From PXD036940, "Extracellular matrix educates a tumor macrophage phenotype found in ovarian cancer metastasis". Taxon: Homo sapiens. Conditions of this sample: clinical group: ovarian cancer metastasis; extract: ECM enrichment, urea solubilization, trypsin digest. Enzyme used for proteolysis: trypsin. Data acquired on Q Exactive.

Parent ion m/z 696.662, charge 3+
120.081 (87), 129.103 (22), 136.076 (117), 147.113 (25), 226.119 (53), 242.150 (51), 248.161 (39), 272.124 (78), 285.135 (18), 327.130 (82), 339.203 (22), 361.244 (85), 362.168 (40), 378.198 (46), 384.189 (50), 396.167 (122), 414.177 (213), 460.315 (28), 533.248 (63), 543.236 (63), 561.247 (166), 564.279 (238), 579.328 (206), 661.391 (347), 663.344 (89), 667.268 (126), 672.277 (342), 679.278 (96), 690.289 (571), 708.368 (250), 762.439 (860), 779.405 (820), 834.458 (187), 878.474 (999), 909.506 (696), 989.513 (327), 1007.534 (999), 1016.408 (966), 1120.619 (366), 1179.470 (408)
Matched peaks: 120.081 is imm. F, 129.103 is y1-H2O, 136.076 is imm. Y, 147.113 is y1, 248.161 is y2, 272.124 is b4-H2O²⁺, 285.135 is int(FH), 327.130 is int(PND), 361.244 is y3, 396.167 is b3-H2O, 414.177 is b3, 460.315 is y4, 533.248 is a4, 543.236 is b4-H2O, 561.247 is b4, 661.391 is y6, 672.277 is b5-H2O, 690.289 is b5, 762.439 is y7, 909.506 is y8, 1016.408 is b8, 1179.470 is b9
Ranking:
- EFHFEPNDYFTNSVLTK (prob. 0.99)
Modifications: none; Backbone bonds with an ion: 11 of 16; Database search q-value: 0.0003; Protein: Nucleosome assembly protein 1-like 4 (NAP1L4, Q99733); Protein positions: 207-223; Peptide ends: one end was not made by the enzyme; Residues whose order the peaks leave open: E1-H3, P6-D8, N12-S13